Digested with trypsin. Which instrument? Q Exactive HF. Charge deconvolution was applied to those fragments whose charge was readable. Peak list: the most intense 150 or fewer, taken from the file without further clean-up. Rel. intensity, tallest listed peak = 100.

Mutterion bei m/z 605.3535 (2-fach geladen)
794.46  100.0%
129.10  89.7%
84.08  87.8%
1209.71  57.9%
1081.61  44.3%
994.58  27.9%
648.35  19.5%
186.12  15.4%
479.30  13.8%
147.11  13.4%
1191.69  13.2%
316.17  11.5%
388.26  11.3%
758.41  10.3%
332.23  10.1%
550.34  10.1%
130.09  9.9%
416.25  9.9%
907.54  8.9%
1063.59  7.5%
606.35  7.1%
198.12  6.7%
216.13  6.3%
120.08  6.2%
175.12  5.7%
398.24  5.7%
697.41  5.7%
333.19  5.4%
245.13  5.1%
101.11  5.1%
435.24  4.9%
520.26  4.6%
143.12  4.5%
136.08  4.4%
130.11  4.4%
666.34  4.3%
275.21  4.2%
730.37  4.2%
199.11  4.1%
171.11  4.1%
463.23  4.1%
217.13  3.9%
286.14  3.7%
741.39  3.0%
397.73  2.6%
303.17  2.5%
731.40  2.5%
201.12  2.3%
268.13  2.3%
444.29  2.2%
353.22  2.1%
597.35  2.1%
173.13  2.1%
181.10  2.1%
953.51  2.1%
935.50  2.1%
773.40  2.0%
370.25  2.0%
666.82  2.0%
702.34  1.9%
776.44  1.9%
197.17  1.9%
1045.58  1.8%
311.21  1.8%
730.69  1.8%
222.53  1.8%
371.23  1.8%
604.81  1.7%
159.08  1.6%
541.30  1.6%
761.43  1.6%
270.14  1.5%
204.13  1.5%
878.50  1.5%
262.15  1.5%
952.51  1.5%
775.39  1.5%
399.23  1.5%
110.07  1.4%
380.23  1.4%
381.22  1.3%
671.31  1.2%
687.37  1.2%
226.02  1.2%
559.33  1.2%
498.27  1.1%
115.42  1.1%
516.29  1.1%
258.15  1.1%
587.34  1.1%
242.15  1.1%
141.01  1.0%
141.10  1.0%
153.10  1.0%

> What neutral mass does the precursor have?
Using (m/z − 1.00728) × 2, the mass is 1208.692 Da.

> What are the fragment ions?
147.11 y1 +K; 275.21 y2 +K; 332.23 y3 +G; 479.30 y4 +F; 550.34 y5 +A; 697.41 y6 +F; 794.46 y7 +P; 397.73 y7^2; 907.54 y8 +L; 994.58 y9 +S; 1081.61 y10 +S; 541.30 y10^2; 216.13 b2 +KS; 303.17 b3 +S; 416.25 b4 +L; 731.40 b7 +PFA; 935.50 b9 +FG; 1063.59 b10 +K; 129.10 y1-18; 130.09 y1-17; 198.12 b2-18; 199.11 b2-17; 286.14 b3-17; 398.24 b4-18; 399.23 b4-17; 1045.58 b10-18; 101.11 a1; 388.26 a4; 1209.71 precursor; 173.13 int(SL-28); 186.12 int(GK); 201.12 int(SL); 217.13 int(PF-28); 245.13 int(PF); 316.17 int(PFA); 333.19 int(FGK); 463.23 int(PFAF); 520.26 int(PFAFG); 648.35 int(PFAFGK); 84.08 imm. K-17; 120.08 imm. F; 130.11 y1-18 M+1

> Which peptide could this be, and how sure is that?
KSSLPFAFGKK (very strong, 99%)

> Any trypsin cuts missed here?
The chain stayed uncut after K1 and K10, which makes 2.